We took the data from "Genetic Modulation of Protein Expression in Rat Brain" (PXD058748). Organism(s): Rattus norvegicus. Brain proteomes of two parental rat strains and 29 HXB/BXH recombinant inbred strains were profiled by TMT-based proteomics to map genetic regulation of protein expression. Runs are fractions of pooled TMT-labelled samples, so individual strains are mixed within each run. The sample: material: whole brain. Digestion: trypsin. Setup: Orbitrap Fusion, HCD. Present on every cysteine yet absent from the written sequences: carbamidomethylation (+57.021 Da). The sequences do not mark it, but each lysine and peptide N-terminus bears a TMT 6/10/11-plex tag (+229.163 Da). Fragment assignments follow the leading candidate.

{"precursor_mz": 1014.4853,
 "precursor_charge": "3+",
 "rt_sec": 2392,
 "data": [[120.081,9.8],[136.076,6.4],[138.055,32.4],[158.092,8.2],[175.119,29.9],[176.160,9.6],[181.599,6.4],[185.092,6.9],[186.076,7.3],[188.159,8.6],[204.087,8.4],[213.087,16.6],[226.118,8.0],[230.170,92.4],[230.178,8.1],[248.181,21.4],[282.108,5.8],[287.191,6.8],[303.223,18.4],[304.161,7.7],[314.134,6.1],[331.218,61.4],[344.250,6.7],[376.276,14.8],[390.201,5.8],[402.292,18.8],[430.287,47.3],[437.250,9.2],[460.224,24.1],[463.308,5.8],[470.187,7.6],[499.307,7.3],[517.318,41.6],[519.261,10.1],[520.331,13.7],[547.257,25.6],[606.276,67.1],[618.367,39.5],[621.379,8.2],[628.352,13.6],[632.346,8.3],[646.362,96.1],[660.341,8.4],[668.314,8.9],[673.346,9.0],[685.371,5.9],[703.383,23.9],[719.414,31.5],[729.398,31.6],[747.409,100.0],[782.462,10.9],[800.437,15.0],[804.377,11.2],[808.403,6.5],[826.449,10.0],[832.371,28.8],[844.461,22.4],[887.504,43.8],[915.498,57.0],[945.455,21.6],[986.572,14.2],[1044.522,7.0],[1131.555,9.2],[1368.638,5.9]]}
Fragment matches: whole tag = 230.170; y1 = 376.276; b1 = 390.201; y2 = 463.308; y3 = 520.331; b3 = 606.276; y4 = 621.379; a5 = 804.377; b5 = 832.371; b6 = 945.455; b7 = 1044.522; b8 = 1131.555
Interpretation: CTDPELVSPDSGCETTLEEATGSK, 90%
Modified residues: only the fixed ones
Formula: C119[13C]8H207N29[15N]2O50S2
Calculated monoisotopic mass: 3040.4259 Da
Error: +2.7 ppm
Matched intensity: 21%
Precursor neutral mass: 3040.434 Da
Residues the ladder does not order: T2-D3, P4-E5, P9-A20